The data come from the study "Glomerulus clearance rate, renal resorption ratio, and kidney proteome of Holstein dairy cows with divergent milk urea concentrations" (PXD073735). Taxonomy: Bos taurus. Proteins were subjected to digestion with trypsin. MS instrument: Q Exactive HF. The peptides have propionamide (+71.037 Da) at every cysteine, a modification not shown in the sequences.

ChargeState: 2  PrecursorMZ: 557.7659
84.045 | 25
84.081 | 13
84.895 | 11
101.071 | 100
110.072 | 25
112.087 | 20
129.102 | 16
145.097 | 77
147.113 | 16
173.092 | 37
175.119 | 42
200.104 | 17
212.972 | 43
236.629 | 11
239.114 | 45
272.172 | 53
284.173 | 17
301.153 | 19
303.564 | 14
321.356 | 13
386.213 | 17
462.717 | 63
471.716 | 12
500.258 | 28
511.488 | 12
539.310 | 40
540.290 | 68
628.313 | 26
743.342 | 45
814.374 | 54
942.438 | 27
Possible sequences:
  TAQADQNNPR - very strong, 99%
Modifications: none
Formula: C43H71N17O18
Theoretical neutral mass: 1113.5163 Da
Explained intensity: 66%
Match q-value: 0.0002
Species: Bos taurus
Neutral mass: 1113.517 Da
Termini: one end was not made by the enzyme
What each peak is:
84.045 | 25 [imm(Q-NH3)]
84.081 | 13 [none]
84.895 | 11 [none]
101.071 | 100 [imm(Q)]
110.072 | 25 [none]
112.087 | 20 [imm(R-NH3)]
129.102 | 16 [none]
145.097 | 77 [a2]
147.113 | 16 [none]
173.092 | 37 [b2]
175.119 | 42 [y1]
200.104 | 17 [int. AQ]
212.972 | 43 [none]
236.629 | 11 [none]
239.114 | 45 [none]
272.172 | 53 [y2]
284.173 | 17 [none]
301.153 | 19 [b3]
303.564 | 14 [none]
321.356 | 13 [none]
386.213 | 17 [y3]
462.717 | 63 [y8-H2O 2+]
471.716 | 12 [y8 2+]
500.258 | 28 [y4]
511.488 | 12 [none]
539.310 | 40 [none]
540.290 | 68 [none]
628.313 | 26 [y5]
743.342 | 45 [y6]
814.374 | 54 [y7]
942.438 | 27 [y8]